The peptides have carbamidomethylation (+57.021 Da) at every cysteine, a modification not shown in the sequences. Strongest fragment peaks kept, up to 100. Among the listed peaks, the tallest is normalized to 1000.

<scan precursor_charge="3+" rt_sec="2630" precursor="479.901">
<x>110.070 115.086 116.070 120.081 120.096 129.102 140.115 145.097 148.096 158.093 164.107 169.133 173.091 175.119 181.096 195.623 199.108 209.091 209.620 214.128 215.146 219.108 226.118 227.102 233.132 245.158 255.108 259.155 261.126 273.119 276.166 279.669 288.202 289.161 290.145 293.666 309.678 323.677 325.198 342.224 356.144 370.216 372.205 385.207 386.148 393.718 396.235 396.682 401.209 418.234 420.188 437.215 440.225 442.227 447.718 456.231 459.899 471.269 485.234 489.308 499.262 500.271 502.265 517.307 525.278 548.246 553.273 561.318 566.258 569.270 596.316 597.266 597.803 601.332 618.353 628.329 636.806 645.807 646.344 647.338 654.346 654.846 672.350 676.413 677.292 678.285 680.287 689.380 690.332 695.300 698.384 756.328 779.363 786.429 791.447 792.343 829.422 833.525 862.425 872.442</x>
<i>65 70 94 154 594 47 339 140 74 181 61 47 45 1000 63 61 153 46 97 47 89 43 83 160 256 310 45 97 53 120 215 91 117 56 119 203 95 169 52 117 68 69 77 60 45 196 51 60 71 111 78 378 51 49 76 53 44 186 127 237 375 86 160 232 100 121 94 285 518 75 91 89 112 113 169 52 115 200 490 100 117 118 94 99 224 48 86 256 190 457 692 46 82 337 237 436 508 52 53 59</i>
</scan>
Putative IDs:
1. (+32.06)-DGRGVEPEEFDR - 90%
Chemical formula: C60H88[2H]4N18O23; Matched intensity: 46%; Bond coverage: 9 of 11; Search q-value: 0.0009; Source protein: PHD finger protein 24 (Phf24, Q80TL4); Precursor neutral mass: 1436.681 Da; Residues whose order the peaks leave open: G2-G4
Interpreted peaks: 120.081 is imm. F; 120.096 is a_1+; 158.093 is y_1-NH3+; 175.119 is y_1+; 199.108 is EP-CO internal; 209.091 is EP-H2O internal; 209.620 is b_4++; 214.128 is GR internal; 219.108 is y_3++; 227.102 is EP internal; 259.155 is b_5++; 273.119 is y_2-NH3+; 290.145 is y_2+; 323.677 is b_6++; 356.144 is EPE internal; 372.205 is b_7++; 396.682 is y_6++; 401.209 is b_4-NH3+; 418.234 is b_4+; 420.188 is y_3-NH3+; 437.215 is y_3+; 489.308 is a_5+; 500.271 is b_5-NH3+; 517.307 is b_5+; 548.246 is y_4-H2O+; 566.258 is y_4+; 618.353 is a_6+; 628.329 is b_6-H2O+; 636.806 is y_11-H2O++; 645.807 is y_11++; 646.344 is b_6+; 677.292 is y_5-H2O+; 678.285 is y_5-NH3+; 695.300 is y_5+; 792.343 is y_6+; 872.442 is b_8+

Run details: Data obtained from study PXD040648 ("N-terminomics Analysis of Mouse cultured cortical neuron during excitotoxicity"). This sample is of Mus musculus origin. Sample details: strain: C57BL/6; material: primary cortical neurons (embryonic, 7 days in vitro); medium: neurobasal medium with B27; extract: N-terminal peptide enrichment (TAILS); fraction: fraction 1. Proteins were subjected to digestion with trypsin. Data were collected with HCD fragmentation on LTQ Orbitrap.